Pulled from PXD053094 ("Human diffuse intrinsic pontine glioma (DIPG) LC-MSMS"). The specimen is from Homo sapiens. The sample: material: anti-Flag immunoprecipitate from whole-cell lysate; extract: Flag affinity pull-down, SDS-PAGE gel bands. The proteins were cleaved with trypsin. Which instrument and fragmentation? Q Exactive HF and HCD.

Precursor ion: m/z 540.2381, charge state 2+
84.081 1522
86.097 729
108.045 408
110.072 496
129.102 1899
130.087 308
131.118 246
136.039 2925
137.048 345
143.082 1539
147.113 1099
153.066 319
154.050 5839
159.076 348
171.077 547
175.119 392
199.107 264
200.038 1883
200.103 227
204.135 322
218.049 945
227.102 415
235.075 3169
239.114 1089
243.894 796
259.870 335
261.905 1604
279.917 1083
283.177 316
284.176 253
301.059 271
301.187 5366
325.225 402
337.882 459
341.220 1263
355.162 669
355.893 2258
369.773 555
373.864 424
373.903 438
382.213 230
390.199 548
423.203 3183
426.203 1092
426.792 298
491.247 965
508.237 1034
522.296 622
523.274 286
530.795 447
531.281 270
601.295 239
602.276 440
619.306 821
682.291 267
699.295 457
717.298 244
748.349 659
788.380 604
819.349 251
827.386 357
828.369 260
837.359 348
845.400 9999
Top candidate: SM(ox)PEQTGE(cam)K
How sure: leaning, 75%
Other possibilities: -
Assigned peaks: y1 147.113, y3 390.199, y4 491.247, y5 619.306, y6 748.349, y7 845.400, y7^2+ 423.203, b2 235.075, y1-H2O 129.102, y1-NH3 130.087, y5-H2O 601.295, y5-NH3 602.276, y7-H2O 827.386, y7-NH3 828.369, b2-CH4SO 171.077, p-CH4SO^2+ 508.237, int PEQ 355.162, int PEQTGE(cam) 699.295, Imm-K-NH3 84.081